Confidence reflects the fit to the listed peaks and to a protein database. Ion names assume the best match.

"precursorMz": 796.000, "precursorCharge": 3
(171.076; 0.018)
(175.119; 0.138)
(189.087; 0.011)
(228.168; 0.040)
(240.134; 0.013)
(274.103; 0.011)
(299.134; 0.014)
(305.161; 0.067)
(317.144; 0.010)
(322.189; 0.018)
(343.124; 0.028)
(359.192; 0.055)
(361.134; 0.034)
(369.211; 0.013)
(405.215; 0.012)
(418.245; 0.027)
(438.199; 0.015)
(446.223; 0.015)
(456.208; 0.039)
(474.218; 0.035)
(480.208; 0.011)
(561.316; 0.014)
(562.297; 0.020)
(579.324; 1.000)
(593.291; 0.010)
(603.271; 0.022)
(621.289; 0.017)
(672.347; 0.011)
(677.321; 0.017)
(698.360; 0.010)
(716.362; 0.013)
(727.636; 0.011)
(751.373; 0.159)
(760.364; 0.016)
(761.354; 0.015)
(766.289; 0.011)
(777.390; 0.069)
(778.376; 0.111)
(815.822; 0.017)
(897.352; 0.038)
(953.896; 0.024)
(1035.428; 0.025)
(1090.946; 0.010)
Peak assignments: 359.19 y3+, 474.22 y4+, 766.29 y12++, 815.82 y13++, 897.35 y14++, 953.90 y15++, 1035.43 y16++, 189.09 b2+, 317.14 b3+, 480.21 b4+, 593.29 b5+, 456.21 y4-H2O+, 1090.95 y17-NH3++, 171.08 b2-H2O+, 299.13 b3-H2O+
Top candidate: STQYLYVC(cam)HYC(cam)HEGNDPDK (good)
PTMs: carbamidomethylation on C8 and carbamidomethylation on C11 | Formula: C102H144N28O35S2 | Share of listed intensity explained: 15% | Backbone bonds with an ion: 8 of 18 | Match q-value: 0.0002 | Neutral mass: 2384.978 Da | Order not fixed by the main ion series: S1-T2, C8-N15, P17-K19

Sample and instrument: Taxon: Equus caballus. The sample: material: spermatozoa (semen pellet). Proteolysis was carried out with trypsin. Run on Q Exactive HF, fragmented with HCD.